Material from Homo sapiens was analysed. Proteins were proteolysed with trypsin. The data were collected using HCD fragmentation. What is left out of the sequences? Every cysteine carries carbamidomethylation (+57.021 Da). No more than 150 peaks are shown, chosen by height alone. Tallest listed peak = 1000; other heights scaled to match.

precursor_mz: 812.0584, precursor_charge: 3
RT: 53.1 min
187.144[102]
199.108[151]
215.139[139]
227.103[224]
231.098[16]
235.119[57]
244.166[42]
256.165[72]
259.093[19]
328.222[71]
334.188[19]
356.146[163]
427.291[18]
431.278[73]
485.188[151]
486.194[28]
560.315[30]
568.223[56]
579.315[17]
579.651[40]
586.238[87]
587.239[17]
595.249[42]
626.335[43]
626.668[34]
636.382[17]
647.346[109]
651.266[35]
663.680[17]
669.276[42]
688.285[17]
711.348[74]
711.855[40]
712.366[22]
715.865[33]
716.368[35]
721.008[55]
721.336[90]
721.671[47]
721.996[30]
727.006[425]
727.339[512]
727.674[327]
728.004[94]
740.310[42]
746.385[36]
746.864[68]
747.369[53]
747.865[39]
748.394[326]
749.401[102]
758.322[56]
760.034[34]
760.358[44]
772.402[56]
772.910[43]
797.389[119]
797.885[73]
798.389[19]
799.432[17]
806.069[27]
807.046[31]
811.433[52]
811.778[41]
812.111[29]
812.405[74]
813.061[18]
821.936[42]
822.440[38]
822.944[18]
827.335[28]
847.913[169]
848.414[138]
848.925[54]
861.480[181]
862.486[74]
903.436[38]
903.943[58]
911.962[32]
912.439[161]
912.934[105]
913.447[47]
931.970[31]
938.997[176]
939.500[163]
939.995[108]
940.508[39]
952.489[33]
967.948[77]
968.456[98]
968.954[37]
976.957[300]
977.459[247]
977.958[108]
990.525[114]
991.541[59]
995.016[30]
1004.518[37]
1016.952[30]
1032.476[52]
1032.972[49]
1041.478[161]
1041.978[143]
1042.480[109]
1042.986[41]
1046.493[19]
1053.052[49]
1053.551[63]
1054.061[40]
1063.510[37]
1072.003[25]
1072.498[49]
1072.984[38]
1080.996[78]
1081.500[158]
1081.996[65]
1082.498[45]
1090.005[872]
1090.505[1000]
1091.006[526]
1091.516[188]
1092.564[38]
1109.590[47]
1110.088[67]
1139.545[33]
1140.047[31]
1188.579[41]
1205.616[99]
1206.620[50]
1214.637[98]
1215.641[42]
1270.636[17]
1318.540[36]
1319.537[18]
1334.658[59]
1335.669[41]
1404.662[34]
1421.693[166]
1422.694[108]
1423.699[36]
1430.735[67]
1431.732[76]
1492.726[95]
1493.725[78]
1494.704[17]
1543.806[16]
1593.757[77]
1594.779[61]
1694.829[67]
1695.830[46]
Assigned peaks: y3 (431.278); y4 (560.315); y5 (647.346); y6 (748.394); y7 (861.480); y8 (990.525); y10 (1205.616); y11 (1334.658); y12 (1421.693); y12^2 (711.348); y13 (1492.726); y13^2 (746.864); y14 (1593.757); y14^2 (797.389); y15 (1694.829); y15^2 (847.913); y16^2 (912.439); y17^2 (976.957); y18^2 (1041.478); y19^2 (1090.005); y19^3 (727.006); y20^2 (1139.545); y20^3 (760.034); b2 (256.165); y10-NH3 (1188.579); y12-NH3 (1404.662); y16-H2O^2 (903.436); y17-H2O^2 (967.948); y18-H2O^2 (1032.476); y19-H2O^2 (1080.996); y19-NH3^2 (1081.500); b19-NH3^2 (1072.003); IT-CO internal (187.144); PE-CO internal (199.108); IT internal (215.139); PE internal (227.103); ET internal (231.098); EE internal (259.093); PEE internal (356.146); PEEE internal (485.188); PEEET internal (586.238); PEEE internal 13C (486.194); PEEET internal 13C (587.239); y12^2 13C (711.855); y19^3 13C (727.339); y19^3 13C2 (727.674); y19^3 13C3 (728.004); y13^2 13C (747.369); y13^2 13C2 (747.865); y6 13C (749.401); y14^2 13C (797.885); y14^2 13C2 (798.389); y15^2 13C (848.414); y7 13C (862.486); y16-H2O^2 13C (903.943); y16^2 13C (912.934); y17-H2O^2 13C (968.456); y17-H2O^2 13C2 (968.954); y17^2 13C (977.459); y17^2 13C2 (977.958); y18-H2O^2 13C (1032.972); y18^2 13C (1041.978); y18^2 13C2 (1042.480); y18^2 13C3 (1042.986); b19-NH3^2 13C (1072.498); y19-NH3^2 13C (1081.996); y19-NH3^2 13C2 (1082.498); y19^2 13C (1090.505); y19^2 13C2 (1091.006); y19^2 13C3 (1091.516); y20^2 13C (1140.047); y10 13C (1206.620); y11 13C (1335.669); y12 13C (1422.694); y12 13C2 (1423.699); y13 13C (1493.725); y15 13C (1695.830)
Top candidate: (carb)-LVPEEETTASENTEITSERQK (0.99)
Modified residues: carbamylation on the N-terminus; Theoretical neutral mass: 2433.1507 Da; Mass error: +1.1 ppm; Share of listed intensity explained: 76%; Species: Homo sapiens